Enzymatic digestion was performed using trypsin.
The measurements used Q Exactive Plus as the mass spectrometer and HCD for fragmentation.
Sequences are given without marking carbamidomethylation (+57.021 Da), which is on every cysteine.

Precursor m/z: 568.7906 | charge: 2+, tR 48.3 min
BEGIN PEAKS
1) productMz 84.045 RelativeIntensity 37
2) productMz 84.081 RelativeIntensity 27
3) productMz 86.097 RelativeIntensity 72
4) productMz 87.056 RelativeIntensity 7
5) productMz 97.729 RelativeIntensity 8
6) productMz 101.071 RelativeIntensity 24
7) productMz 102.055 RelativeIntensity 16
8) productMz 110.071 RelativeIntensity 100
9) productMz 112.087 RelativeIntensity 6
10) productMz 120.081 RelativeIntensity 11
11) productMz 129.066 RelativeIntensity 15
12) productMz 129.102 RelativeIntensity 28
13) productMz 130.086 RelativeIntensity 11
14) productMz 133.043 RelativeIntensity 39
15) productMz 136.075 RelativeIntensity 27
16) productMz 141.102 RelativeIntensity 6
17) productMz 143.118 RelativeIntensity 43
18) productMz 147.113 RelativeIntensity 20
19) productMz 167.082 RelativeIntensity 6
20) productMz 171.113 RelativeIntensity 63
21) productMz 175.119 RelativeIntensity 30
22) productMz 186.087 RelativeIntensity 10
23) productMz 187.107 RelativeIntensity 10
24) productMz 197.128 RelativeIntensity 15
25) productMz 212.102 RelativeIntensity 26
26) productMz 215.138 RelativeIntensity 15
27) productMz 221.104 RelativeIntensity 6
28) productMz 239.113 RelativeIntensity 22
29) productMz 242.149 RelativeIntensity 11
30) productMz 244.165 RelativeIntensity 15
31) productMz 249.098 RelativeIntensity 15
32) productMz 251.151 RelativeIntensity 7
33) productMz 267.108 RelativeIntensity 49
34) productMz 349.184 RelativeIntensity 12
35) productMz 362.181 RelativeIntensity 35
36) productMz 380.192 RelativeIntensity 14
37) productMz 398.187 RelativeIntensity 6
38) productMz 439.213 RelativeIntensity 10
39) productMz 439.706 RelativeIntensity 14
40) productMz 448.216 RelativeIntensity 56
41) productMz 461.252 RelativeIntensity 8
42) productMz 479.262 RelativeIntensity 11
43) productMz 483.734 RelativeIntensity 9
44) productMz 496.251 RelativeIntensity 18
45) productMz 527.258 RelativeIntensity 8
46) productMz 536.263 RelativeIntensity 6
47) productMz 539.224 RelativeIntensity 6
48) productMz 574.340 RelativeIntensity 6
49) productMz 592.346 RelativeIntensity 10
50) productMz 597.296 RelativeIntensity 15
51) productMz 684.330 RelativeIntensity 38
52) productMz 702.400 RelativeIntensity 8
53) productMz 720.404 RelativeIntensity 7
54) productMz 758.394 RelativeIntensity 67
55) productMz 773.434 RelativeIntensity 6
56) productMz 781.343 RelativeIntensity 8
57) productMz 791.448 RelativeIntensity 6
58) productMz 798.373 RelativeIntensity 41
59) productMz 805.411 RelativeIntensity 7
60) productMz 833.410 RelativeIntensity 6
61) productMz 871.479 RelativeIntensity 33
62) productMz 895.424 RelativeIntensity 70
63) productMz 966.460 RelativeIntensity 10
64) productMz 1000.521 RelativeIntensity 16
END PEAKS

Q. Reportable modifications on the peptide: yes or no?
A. No reportable modification.

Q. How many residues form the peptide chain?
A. 11 residues in total.

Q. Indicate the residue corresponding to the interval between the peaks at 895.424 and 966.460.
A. For a gap of 71.036, the match is alanine (A), with residue mass 71.037.

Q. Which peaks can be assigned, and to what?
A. y(1) = 175.119, y(3) = 349.184, y(4) = 496.251, y(5) = 597.296, y(6) = 684.330, y(7) = 798.373, y(8) = 895.424, y(8)++ = 448.216, y(9) = 966.460, y(9)++ = 483.734, b(2) = 171.113, b(3) = 242.149, y(7)-NH3 = 781.343, y(8)-H2O++ = 439.213, y(8)-NH3++ = 439.706, a(2) = 143.118, imm(L/I) = 86.097, imm(N) = 87.056, imm(R-NH3) = 112.087, imm(F) = 120.081

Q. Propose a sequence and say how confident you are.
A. GLAPNSTFSSR [confident]